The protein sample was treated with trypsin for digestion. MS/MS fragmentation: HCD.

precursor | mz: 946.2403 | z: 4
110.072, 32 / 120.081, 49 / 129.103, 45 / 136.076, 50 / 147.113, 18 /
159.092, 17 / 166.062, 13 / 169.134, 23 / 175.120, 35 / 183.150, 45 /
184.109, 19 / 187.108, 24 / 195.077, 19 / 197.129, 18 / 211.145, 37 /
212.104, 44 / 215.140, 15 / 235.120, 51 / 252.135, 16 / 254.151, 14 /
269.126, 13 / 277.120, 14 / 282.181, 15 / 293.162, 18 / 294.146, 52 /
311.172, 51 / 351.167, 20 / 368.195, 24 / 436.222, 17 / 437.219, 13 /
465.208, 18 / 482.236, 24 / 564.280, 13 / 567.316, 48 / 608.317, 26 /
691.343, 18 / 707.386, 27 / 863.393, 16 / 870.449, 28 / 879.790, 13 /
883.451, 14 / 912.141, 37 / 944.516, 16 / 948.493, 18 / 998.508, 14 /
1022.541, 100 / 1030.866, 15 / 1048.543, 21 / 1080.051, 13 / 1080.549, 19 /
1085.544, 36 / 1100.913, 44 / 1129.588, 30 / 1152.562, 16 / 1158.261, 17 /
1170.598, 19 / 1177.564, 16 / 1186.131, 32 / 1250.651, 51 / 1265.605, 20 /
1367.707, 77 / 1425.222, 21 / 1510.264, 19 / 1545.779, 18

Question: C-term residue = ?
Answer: Arginine (R).

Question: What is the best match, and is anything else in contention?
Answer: NPVGNPLAGIDPHEIVDTRPYTNLLSQYVTANFR (0.99)

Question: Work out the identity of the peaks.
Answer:
- 110.072: immonium H
- 120.081: immonium F
- 136.076: immonium Y
- 169.134: int(PV-28)
- 175.120: y1
- 183.150: int(PL-28)
- 184.109: a2
- 195.077: b2-17
- 197.129: int(PV)
- 211.145: int(PL)
- 212.104: b2
- 235.120: int(PH)
- 254.151: int(PVG)
- 269.126: int(GNP)
- 282.181: int(PLA)
- 293.162: b3-18
- 294.146: b3-17
- 311.172: b3
- 351.167: b4-17
- 368.195: b4
- 465.208: b5-17
- 482.236: b5
- 567.316: int(PLAGID)
- 608.317: y5
- 691.343: int(PHEIVD)
- 707.386: y6
- 870.449: y7
- 879.790: y22^3
- 912.141: y23^3
- 998.508: y8
- 1022.541: y17^2
- 1030.866: y27^3
- 1048.543: b11
- 1080.051: y18^2
- 1080.549: y18^2 M+1
- 1085.544: y9
- 1100.913: y29^3
- 1129.588: y19^2
- 1170.598: b22-17^2
- 1186.131: y20^2
- 1250.651: y21^2
- 1367.707: y23^2
- 1425.222: y24^2
- 1510.264: y26^2
- 1545.779: y27^2

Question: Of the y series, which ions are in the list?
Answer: y1, y5, y6, y7, y8, y9, y17, y18, y19, y20, y21, y22, y23, y24, y26, y27 and y29.

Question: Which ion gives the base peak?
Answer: The ion observed at m/z 1022.541 is y17^2. It represents the last 17 residues (TRPYTNLLSQYVTANFR), charge 2+.